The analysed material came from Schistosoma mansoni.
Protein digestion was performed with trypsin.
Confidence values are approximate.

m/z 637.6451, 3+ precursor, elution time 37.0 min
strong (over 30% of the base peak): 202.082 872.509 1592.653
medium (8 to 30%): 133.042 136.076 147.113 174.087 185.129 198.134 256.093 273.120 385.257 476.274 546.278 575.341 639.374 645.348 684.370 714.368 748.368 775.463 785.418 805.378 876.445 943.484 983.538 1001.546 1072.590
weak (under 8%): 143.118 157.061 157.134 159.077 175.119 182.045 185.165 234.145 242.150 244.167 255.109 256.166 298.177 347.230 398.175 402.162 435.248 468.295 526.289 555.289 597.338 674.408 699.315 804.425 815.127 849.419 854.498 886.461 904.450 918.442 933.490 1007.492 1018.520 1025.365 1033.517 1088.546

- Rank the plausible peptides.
  RFNQVC(cam)VGTTSEM(ox)PLR, 99%

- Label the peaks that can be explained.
  133.042 = imm C(cam), 175.119 = y1, 385.257 = y3, 468.295 = y4-CH4SO, 546.278 = b4, 597.338 = y5-CH4SO, 645.348 = b5, 684.370 = y6-CH4SO, 748.368 = y6, 785.418 = y7-CH4SO, 805.378 = b6, 849.419 = y7, 886.461 = y8-CH4SO, 904.450 = b7, 943.484 = y9-CH4SO, 1007.492 = y9, 1088.546 = y10-H2O
Likely interfering peptide: NSAEPTVVELSK/2 at m/z 637.34, with 147.113 = y1, 202.082 = b2, 234.145 = y2, 273.120 = b3, 347.230 = y3, 402.162 = b4, 476.274 = y4, 575.341 = y5, 674.408 = y6, 775.463 = y7, 872.509 = y8, 1072.590 = y10